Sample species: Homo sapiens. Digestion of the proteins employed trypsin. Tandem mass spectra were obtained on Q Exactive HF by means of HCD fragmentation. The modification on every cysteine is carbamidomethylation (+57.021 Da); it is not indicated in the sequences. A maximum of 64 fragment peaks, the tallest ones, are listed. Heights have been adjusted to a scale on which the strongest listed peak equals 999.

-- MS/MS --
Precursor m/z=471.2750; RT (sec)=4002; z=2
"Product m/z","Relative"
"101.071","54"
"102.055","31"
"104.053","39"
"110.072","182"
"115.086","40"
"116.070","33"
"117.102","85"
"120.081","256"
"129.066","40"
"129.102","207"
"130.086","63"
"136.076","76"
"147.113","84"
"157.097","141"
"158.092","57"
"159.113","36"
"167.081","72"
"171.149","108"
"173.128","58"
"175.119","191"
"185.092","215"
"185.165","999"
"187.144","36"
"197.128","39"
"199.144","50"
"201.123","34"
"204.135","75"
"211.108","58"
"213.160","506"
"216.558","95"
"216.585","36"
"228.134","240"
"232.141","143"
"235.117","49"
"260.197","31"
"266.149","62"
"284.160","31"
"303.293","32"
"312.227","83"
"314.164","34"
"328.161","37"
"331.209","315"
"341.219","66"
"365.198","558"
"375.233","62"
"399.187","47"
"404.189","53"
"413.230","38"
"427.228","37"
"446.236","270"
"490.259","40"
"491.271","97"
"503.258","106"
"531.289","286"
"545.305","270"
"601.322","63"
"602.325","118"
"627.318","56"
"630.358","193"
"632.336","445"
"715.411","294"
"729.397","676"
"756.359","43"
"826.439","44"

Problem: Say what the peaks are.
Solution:
- 185.17: a2
- 365.20: y7^2
- 213.16: b2
- 632.34: y6
- 545.31: y5
- 185.09: internal PS
- 175.12: y1
- 232.14: y2
- 157.10: internal PS-28
- 167.08: internal PS-18
- 266.15: internal VPS-18
- 158.09: y1-17
- 197.13: internal VP
- 102.06: immonium E
- 284.16: internal VPS

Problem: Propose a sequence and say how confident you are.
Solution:
  LVPSALEGR | 0.99

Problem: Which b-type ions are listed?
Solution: b2.